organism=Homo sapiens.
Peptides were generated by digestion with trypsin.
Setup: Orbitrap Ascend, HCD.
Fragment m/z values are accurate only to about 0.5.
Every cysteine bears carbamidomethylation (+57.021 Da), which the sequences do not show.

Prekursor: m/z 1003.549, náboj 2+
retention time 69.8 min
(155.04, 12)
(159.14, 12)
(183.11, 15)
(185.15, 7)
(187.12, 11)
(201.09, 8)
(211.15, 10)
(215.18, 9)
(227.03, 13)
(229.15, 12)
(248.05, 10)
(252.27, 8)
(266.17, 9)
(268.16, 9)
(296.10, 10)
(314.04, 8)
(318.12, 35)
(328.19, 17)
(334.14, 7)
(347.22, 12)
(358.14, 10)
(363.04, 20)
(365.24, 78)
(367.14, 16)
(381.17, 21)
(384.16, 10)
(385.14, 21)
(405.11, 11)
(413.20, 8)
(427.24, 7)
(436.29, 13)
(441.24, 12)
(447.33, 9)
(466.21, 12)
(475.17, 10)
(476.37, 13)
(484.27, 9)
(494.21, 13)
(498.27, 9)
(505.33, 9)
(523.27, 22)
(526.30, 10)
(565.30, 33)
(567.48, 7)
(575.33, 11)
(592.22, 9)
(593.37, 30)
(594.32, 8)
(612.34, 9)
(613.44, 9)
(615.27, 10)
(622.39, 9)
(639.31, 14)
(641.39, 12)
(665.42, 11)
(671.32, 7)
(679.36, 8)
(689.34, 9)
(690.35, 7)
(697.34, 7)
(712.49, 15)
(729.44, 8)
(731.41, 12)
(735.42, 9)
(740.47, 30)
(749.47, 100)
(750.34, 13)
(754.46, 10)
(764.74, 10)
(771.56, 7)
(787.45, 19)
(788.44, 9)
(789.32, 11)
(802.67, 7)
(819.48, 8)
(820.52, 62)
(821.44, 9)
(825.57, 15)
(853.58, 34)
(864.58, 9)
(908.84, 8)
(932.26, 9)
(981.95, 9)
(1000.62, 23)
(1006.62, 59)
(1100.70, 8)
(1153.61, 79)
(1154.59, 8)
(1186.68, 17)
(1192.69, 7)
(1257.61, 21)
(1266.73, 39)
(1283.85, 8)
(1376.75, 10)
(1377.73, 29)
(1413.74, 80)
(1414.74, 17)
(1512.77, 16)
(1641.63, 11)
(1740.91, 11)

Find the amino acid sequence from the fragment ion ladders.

The precursor, m/z 1003.549 with charge state 2+, has neutral mass 2005.083 Da.

The y series is read from the C-terminus and starts from water plus a proton (19.018):
y ion 155.04: +136.02 = an unresolved gap
y ion 268.16: +113.12 = L/I
y ion 365.24: +97.08 = P
y ion 436.29: +71.05 = A
y ion 523.27: +86.98 = S
y ion 749.47: +226.20 = a gap, perhaps E + P, or L/I + L/I
y ion 820.52: +71.05 = A
y ion 1006.62: +186.10 = W
y ion 1153.61: +146.99 = F
y ion 1266.73: +113.12 = L/I
y ion 1413.74: +147.01 = F
y ion 1512.77: +99.03 = V
y ion 1740.91: +228.14 = a gap, perhaps D + L/I, or E + V, or M + P, or N + N
Last y -> MH+ (whole peptide): 265.18 = a gap, perhaps H + K/Q

Starting from a proton (1.007), the b series reads from the N-terminus:
b2 266.17: +265.16 = a gap, perhaps H + K/Q
b3 381.17: +115.00 = D
b4 494.21: +113.04 = L/I
b5 593.37: +99.16 = V
b6 740.47: +147.10 = F
b7 853.58: +113.11 = L/I
b8 1000.62: +147.04 = F
b9 1186.68: +186.06 = W
b10 1257.61: +70.93 = A

The steps fix <265.16>DLVFLFWA<226.20>SAPL<136.02>, where a mass stands for residues that they leave open. Each L may be isoleucine.

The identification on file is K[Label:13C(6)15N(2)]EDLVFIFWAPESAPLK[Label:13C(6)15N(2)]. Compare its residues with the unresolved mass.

265.16 Da is K[Label:13C(6)15N(2)]E, whose residues add up to 265.152.
226.20 Da is PE, whose residues add up to 226.095.
136.02 Da is K[Label:13C(6)15N(2)], whose residues add up to 136.109.
Peptide mass: 2005.090 Da (calculated).

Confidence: 99%
Peak assignments: 155.04 (y1), 268.16 (y2), 365.24 (y3), 436.29 (y4), 523.27 (y5), 749.47 (y7), 820.52 (y8), 1006.62 (y9), 1153.61 (y10), 1266.73 (y11), 1413.74 (y12), 1512.77 (y13), 1740.91 (y15), 266.17 (b2), 381.17 (b3), 494.21 (b4), 593.37 (b5), 740.47 (b6), 853.58 (b7), 1000.62 (b8), 1186.68 (b9), 1257.61 (b10), 347.22 (y3-H2O), 505.33 (y5-H2O), 731.41 (y7-H2O), 802.67 (y8-H2O), 476.37 (b4-H2O), 575.33 (b5-H2O), 466.21 (a4), 565.30 (a5), 712.49 (a6), 825.57 (a7), 159.14 (imm(W)), 594.32 (b5 isotope), 750.34 (y7 isotope), 821.44 (y8 isotope), 1154.59 (y10 isotope), 1414.74 (y12 isotope)